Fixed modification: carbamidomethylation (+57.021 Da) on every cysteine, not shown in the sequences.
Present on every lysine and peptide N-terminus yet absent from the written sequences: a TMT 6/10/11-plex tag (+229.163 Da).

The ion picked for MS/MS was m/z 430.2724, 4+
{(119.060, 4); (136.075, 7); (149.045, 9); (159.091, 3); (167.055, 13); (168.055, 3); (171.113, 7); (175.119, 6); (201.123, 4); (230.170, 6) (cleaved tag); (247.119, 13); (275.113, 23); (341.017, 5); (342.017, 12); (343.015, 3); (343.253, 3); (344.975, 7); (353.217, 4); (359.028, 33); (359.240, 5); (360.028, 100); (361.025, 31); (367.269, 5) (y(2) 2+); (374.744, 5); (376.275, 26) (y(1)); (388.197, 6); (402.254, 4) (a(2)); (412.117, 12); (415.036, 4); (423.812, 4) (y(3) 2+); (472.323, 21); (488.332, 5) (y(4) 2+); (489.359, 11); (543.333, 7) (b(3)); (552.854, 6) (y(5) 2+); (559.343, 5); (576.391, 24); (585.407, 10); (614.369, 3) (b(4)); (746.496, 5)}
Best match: AELAEEIKK
Certainty: 0.90
Elemental formula: C69[13C]12H139N14[15N]3O22; Theoretical neutral mass: 1717.0594 Da; Explained intensity: 14%; Bonds covered: 6 of 8; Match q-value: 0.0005; Residues whose order the peaks leave open: A1-L3

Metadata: The sample derives from Oceanidesulfovibrio marinus. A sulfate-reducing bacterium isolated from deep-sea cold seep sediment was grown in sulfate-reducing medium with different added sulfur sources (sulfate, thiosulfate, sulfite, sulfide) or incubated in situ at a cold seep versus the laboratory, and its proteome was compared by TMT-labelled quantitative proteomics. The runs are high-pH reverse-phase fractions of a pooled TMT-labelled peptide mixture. Protein cleavage by trypsin. Fragmentation: HCD; instrument: Q Exactive Plus.